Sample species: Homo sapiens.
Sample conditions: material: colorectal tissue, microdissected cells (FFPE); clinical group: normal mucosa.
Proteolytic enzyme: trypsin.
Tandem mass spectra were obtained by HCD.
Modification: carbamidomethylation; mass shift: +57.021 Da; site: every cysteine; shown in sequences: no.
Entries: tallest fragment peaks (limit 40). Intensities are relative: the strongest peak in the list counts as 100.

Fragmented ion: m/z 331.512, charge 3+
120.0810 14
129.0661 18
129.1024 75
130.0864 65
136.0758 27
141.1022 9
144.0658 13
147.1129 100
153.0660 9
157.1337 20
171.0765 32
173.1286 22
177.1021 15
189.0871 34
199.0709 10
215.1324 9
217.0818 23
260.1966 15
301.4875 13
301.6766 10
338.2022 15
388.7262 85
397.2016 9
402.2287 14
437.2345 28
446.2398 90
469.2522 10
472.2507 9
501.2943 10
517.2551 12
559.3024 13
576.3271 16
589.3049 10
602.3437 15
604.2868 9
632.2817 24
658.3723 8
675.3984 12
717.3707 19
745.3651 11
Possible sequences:
- TDTVRCIK [99%]
Elemental formula: C40H73N13O14S
Theoretical neutral mass: 991.5121 Da
Bond coverage: 6 of 7
Protein: Fibulin-1 (FBLN1, P23142)
Taxon: Homo sapiens
Stretches of unproven order: R5-C6
Peak annotations: {"129.10": "y1-H2O", "130.09": "y1-NH3", "147.11": "y1", "189.09": "a2", "199.07": "b2-H2O", "217.08": "b2", "260.20": "y2", "338.20": "y5^2+", "388.73": "y6^2+", "437.23": "y7-H2O^2+", "446.24": "y7^2+", "472.25": "internal DTVR", "517.26": "internal TVRC", "559.30": "y4-NH3", "576.33": "y4", "658.37": "y5-NH3", "675.40": "y5"}